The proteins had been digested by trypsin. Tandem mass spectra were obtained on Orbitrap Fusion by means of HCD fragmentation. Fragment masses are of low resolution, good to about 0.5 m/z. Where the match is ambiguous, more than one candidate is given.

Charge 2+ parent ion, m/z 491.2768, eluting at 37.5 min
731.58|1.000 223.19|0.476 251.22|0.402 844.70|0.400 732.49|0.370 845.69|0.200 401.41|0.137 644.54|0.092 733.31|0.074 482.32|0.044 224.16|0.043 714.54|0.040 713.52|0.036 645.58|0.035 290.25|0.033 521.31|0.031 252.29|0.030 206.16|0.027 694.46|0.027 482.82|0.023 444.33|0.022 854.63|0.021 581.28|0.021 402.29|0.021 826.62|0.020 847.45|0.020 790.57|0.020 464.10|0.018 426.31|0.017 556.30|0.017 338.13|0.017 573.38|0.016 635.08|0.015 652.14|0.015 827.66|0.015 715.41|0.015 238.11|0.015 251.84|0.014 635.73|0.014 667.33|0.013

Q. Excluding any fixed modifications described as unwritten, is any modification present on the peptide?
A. None.

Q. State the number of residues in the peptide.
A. The peptide has 9 residues.

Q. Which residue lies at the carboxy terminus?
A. R (arginine).

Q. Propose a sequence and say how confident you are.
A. HLSAGDLLR
Confidence: almost certain

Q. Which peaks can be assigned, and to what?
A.
223.19	a2
251.22	b2
401.41	y3
402.29	y3 isotope
482.32	parent-H2O 2+
581.28	b6
644.54	y6
645.58	y6 isotope
694.46	b7
713.52	y7-H2O
714.54	y7-NH3
715.41	y7-NH3 isotope
731.58	y7
732.49	y7 isotope
826.62	y8-H2O
844.70	y8
845.69	y8 isotope

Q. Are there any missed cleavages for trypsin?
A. No site was missed.

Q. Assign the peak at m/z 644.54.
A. Ion y6 is the peak at m/z 644.54: the last 6 residues (AGDLLR), charge 1+.

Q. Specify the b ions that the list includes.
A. b2, b6 and b7.

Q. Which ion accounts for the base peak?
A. Ion: y7. m/z: 731.58. Corresponds to the last 7 residues (SAGDLLR), charge 1+.